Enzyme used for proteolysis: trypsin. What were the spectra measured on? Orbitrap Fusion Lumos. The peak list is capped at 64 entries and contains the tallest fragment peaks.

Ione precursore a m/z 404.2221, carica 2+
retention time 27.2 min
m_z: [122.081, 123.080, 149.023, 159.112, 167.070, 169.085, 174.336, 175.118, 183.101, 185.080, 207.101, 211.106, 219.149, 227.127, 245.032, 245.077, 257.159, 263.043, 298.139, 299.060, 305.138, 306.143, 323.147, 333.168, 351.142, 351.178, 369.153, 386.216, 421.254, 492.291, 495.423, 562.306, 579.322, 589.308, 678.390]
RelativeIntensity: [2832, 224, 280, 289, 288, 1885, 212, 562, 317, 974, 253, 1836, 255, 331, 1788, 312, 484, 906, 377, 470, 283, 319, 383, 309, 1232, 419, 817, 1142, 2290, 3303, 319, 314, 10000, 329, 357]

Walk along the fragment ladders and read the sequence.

The precursor at m/z 404.2221, charge 2+, has a neutral mass of 806.430 Da.

The y ions, taken from the C-terminus, build up from water plus a proton (19.018):
y1 175.118: +156.100 = R
y3 421.254: +246.136 = a gap (could be F + V, in either order)
y4 492.291: +71.037 = A
y5 579.322: +87.031 = S
y6 678.390: +99.068 = V
The gap from the last y ion to the whole peptide (MH+) is 129.05, which corresponds to tentatively E

Putting the steps together: [gap 129.05]VSA[gap 246.136]R. This is not a full sequence.

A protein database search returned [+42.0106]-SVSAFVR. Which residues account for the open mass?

129.05: [+42.0106]-S, 129.043 by calculation
246.136: FV, 246.137 by calculation
The whole peptide comes to 806.429 Da, against 806.430 measured.

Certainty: confident
Annotated peaks:
y1	175.118
b2-H2O	211.106
y2-NH3	257.159
b3-H2O	298.139
int. SAF	306.143
y3	421.254
y4	492.291
y5	579.322
y6	678.390